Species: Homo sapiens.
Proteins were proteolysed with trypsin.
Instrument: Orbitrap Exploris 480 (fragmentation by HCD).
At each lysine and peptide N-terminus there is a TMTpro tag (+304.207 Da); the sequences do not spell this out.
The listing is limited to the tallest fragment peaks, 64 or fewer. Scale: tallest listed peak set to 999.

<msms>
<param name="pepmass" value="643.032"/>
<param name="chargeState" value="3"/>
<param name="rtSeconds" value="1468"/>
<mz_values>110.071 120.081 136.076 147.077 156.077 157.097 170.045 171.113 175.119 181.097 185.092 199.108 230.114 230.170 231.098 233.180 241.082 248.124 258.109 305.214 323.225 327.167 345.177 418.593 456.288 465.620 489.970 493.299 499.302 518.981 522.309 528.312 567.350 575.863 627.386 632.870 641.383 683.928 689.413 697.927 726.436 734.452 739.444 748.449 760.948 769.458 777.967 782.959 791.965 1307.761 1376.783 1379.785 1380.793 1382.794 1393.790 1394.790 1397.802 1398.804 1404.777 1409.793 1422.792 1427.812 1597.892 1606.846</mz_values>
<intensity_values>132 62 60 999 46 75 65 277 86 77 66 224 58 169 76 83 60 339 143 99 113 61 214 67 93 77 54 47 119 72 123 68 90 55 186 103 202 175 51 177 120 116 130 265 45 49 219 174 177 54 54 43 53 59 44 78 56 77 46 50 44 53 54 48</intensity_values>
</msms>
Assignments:
- 147.077: y1 +Q
- 248.124: y2 +T
- 345.177: y3 +P
- 575.863: b4(2+)
- 641.383: b5(2+) +M
- 697.927: b6(2+) +L
- 748.449: b7(2+) +T
- 791.965: b8(2+) +S
- 230.114: y2-H2O
- 231.098: y2-NH3
- 327.167: y3-H2O
- 567.350: b4-NH3(2+)
- 632.870: b5-NH3(2+)
- 689.413: b6-NH3(2+)
- 739.444: b7-H2O(2+)
- 782.959: b8-H2O(2+)
- 157.097: int SP-CO
- 171.113: int PT-CO
- 181.097: int PT-H2O
- 185.092: int SP
- 199.108: int PT
- 258.109: int EQ
- 305.214: whole tag
Potential peptides:
1. KREQMLTSPTQ | 99%
Modifications: only the fixed ones; Chemical formula: C70[13C]14H145N19[15N]4O25S; Theoretical neutral mass: 1926.0854 Da; Explained intensity: 55%; Cleavages seen: 7 of 10; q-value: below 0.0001; Source protein: Acylglycerol kinase, mitochondrial (AGK, Q53H12); Position in protein: 412-422; Organism: Homo sapiens; Measured neutral mass: 1926.074 Da